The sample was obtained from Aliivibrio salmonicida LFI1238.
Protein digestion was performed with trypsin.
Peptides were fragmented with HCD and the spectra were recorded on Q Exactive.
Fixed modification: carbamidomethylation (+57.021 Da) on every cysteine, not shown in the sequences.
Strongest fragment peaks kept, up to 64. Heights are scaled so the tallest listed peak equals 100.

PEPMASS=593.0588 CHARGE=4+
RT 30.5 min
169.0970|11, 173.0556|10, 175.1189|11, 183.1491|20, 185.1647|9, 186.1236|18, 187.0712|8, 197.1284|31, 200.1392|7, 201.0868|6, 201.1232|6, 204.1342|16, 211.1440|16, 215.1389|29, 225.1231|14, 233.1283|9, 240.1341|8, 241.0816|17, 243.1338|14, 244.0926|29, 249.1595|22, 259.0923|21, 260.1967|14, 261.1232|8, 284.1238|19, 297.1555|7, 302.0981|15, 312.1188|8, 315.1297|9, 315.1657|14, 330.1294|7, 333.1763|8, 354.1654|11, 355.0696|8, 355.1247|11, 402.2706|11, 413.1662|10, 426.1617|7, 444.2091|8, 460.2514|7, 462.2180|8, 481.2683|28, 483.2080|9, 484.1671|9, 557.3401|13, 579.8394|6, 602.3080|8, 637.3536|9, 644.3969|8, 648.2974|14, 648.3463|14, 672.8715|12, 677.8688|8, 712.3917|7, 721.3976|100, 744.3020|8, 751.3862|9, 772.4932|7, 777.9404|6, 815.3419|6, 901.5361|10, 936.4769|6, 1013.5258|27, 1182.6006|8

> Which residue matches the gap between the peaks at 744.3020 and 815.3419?
With a residue mass of 71.0371, alanine (A) matches the gap of 71.0399.

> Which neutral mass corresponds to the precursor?
That works out to 2368.206 Da: (m/z − 1.00728) × 4.

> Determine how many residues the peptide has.
Residue count: 22.

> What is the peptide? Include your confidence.
Q[Deamidated]IEEAGDALPADEKEKIEAAIK
Posterior probability: 0.99

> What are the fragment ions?
260.1967 y(2), 402.2706 y(4), 644.3969 y(6), 772.4932 y(7), 901.5361 y(8), 579.8394 y(10)++, 637.3536 y(11)++, 672.8715 y(12)++, 721.3976 y(13)++, 481.2683 y(13)+++, 777.9404 y(14)++, 243.1338 b(2), 744.3020 b(7), 815.3419 b(8), 712.3917 y(13)-H2O++, 225.1231 b(2)-H2O, 354.1654 b(3)-H2O, 483.2080 b(4)-H2O, 215.1389 a(2), 244.0926 int(AGD), 284.1238 int(PAD), 312.1188 int(EEA-H2O), 315.1297 int(AGDA), 330.1294 int(EEA), 413.1662 int(PADE), 444.2091 int(ADEK)

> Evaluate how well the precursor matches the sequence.
The computed m/z is 593.0575; the error is therefore +2.2 ppm.

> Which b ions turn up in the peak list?
b2, b7 and b8.